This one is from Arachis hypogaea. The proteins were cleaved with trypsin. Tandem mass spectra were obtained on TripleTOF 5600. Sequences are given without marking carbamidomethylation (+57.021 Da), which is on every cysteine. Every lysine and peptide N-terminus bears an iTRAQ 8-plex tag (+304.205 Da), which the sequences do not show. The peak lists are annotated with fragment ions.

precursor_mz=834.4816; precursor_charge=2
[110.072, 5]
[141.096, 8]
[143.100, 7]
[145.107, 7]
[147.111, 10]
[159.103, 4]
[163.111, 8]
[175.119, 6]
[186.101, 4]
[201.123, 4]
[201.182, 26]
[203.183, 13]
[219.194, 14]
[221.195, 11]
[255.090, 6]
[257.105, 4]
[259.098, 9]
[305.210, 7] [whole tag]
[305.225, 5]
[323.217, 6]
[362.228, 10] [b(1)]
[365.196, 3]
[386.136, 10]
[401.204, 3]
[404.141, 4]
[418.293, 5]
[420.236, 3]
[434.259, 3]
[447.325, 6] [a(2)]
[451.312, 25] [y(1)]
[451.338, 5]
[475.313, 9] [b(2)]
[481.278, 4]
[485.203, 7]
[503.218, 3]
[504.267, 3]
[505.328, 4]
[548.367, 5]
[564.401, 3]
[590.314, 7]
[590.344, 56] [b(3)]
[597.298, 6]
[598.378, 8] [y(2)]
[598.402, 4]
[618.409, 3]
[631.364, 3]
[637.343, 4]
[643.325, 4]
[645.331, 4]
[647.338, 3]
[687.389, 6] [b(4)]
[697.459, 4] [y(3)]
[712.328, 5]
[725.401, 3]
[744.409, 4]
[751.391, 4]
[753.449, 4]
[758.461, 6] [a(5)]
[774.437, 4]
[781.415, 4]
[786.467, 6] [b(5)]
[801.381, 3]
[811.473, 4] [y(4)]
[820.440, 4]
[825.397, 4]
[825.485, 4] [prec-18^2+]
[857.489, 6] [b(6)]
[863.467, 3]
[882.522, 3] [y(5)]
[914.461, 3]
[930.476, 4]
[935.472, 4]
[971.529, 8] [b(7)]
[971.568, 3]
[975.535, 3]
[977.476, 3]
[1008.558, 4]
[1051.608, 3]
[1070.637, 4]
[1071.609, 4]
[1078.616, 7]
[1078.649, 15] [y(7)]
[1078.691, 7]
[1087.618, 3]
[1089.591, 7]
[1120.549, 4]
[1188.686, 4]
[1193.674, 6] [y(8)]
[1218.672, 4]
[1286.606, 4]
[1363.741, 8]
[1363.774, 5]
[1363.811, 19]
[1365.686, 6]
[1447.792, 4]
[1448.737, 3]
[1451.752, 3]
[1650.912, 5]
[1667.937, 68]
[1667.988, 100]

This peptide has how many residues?
Number of residues: 10.

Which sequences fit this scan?
1. GLDPVANVFK | probable, 90%

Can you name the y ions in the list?
y1, y2, y3, y4, y5, y7 and y8.

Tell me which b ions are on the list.
b1, b2, b3, b4, b5, b6 and b7.

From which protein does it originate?
Cullin-1 (Ahy_A05g022378, A0A445D0L5), residues 334 to 343 (not unique: other genes encoding it, 2).